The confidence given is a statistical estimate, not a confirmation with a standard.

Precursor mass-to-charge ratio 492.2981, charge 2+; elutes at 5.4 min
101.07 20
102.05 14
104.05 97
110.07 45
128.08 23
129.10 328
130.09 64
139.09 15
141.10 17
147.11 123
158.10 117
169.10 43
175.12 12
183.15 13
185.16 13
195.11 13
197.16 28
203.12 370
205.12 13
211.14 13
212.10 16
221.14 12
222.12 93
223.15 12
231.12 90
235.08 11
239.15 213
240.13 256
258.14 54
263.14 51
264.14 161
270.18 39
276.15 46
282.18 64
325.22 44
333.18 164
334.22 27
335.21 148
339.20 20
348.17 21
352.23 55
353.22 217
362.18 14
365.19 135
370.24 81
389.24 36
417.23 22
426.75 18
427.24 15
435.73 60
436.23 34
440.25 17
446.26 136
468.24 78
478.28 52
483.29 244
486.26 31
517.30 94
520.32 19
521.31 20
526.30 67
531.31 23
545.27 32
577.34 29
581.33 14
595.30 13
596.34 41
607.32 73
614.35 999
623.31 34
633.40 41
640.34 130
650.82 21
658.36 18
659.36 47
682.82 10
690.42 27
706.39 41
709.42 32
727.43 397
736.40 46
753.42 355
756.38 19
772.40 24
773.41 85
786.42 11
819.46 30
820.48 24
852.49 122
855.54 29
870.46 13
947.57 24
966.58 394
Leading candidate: QKLPALGEK (99%)
Mods: none
Precursor error: +0.5 ppm
Share of listed intensity explained: 52%
Order not fixed by the main ion series: Q1-K2
Marked peaks: a1 (101.07); imm E (102.05); y1-H2O (129.10); y1-NH3 (130.09); int. PA-CO (141.10); y1 (147.11); int. PA (169.10); int. LP-CO (183.15); int. LP (211.14); b2-H2O (239.15); b2-NH3 (240.13); y2-H2O (258.14); y2 (276.15); int. LPA (282.18); y3 (333.18); int. PALG (339.20); b3-H2O (352.23); b3-NH3 (353.22); b3 (370.24); y4 (446.26); int. PALGE (468.24); p-H2O²⁺ (483.29); y5 (517.30); b5-H2O (520.32); b5-NH3 (521.31); y6-H2O (596.34); y6 (614.35); b6-H2O (633.40); b7-H2O (690.42); y7-H2O (709.42); y7 (727.43); b8-H2O (819.46)

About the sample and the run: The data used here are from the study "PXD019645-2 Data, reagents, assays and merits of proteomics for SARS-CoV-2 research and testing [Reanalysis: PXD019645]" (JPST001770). Peptides were produced with trypsin as the protease. Tandem mass spectra were obtained on Orbitrap Fusion Lumos.